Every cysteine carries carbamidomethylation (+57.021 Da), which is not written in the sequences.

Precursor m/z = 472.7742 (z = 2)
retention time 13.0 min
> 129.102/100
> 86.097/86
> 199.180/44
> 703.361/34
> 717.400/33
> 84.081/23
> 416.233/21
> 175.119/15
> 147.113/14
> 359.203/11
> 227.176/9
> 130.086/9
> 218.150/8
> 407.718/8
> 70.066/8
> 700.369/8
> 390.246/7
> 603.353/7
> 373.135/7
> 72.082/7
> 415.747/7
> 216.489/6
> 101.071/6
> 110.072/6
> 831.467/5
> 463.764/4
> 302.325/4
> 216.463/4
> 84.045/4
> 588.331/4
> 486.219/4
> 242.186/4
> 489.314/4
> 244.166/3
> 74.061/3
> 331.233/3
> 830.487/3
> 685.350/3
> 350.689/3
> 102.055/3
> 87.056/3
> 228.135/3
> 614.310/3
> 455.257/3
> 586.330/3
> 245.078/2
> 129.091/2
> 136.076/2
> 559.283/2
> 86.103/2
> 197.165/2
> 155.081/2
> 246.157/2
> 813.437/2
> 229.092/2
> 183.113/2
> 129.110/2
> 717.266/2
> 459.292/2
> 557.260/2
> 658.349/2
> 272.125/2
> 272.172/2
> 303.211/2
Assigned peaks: 84.045 [immonium E-H2O], 84.081 [immonium K-NH3], 86.097 [immonium L/I], 101.071 [immonium Q], 102.055 [immonium E], 129.102 [y1-H2O+], 130.086 [y1-NH3+], 147.113 [y1+], 218.150 [y2+], 242.186 [b2+], 331.233 [y3+], 373.135 [DEQ internal], 407.718 [y7-NH3++], 416.233 [y7++], 459.292 [y4+], 463.764 [parent-H2O++], 486.219 [DEQL internal], 588.331 [y5+], 614.310 [b5+], 685.350 [y6-H2O+], 703.361 [y6+], 813.437 [y7-H2O+], 831.467 [y7+]
Top hit: LKDEQLAK - secure, 99%
Molecular formula: C41H73N11O14; Monoisotopic mass: 943.5338 Da; Mass error: +0.0 ppm; Explained intensity: 60%; Cleavages seen: 7 of 7; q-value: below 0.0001; Measured neutral mass: 943.534 Da

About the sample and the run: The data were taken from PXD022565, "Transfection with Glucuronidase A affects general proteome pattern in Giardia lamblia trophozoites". The sample comes from Giardia duodenalis assemblage B. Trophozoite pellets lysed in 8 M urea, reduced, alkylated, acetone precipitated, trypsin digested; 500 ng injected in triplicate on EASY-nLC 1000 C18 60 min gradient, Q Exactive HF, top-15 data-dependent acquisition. Conditions of this sample: strain: WBC6; material: trophozoites; genotype: wild type (untransfected); medium: modified TYI-S-33. Digestion of the proteins employed trypsin. Instrument = Q Exactive HF; fragmentation = HCD.